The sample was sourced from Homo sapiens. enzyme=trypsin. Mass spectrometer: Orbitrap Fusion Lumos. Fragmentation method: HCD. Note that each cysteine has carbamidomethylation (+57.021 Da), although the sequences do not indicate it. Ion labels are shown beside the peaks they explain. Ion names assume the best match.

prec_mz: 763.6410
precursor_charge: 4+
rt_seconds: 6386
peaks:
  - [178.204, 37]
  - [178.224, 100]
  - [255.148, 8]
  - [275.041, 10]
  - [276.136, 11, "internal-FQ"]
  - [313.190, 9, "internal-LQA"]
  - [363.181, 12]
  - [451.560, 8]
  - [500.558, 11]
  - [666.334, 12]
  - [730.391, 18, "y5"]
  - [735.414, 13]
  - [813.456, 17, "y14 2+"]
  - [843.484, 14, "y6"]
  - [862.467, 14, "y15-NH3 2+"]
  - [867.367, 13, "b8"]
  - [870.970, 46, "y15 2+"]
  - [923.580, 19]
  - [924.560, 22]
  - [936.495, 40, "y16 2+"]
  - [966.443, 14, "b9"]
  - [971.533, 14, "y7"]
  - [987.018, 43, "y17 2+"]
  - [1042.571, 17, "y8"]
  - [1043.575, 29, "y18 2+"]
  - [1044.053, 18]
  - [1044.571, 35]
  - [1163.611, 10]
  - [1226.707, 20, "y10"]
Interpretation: SSFQTMQGVITMDGTLQALAQIFK[GG]HGK
Probability: 0.90
Mods: a diglycine remnant of ubiquitin on K24 | Molecular formula: C133H215N37O41S2 | Monoisotopic mass: 3050.5318 Da | Precursor error: +1.0 ppm | Cleavages seen: 11 of 26 | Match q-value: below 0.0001 | Precursor neutral mass: 3050.535 Da